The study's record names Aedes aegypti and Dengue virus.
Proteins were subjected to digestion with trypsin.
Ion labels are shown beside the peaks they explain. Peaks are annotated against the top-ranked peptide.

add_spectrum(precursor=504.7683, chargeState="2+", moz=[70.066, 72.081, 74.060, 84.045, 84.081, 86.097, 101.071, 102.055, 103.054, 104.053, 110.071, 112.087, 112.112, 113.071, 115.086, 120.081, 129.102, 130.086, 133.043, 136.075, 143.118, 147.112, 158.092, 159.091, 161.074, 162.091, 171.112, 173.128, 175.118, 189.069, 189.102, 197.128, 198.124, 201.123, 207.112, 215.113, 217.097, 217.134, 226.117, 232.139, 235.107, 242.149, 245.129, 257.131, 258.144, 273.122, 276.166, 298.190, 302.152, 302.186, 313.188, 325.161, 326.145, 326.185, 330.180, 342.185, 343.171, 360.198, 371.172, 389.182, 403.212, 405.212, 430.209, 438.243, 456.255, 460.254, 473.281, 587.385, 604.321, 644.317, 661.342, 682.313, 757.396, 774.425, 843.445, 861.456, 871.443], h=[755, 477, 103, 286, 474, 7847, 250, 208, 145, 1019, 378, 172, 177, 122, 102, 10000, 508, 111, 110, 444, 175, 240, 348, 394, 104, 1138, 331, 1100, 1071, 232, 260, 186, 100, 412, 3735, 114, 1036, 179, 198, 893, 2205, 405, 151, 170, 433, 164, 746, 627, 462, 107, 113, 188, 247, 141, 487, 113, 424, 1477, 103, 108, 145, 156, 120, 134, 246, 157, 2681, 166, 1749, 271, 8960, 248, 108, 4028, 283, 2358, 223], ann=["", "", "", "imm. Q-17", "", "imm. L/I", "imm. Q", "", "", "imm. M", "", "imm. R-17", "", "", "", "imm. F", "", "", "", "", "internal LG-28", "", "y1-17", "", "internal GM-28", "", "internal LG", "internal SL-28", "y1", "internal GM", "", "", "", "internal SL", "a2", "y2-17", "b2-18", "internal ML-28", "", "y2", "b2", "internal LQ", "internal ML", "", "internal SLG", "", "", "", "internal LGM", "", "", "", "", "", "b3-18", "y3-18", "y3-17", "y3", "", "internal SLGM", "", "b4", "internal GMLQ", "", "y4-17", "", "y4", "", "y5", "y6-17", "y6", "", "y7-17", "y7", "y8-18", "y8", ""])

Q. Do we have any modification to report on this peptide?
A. Nope.

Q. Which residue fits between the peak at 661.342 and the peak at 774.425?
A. Here the gap is 113.083, a match for leucine or isoleucine (L/I) with its residue mass of 113.084.

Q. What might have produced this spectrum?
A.
#1 FSLGMLQGR - 99%

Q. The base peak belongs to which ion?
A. m/z 120.081, ion imm. F, the immonium ion of phenylalanine.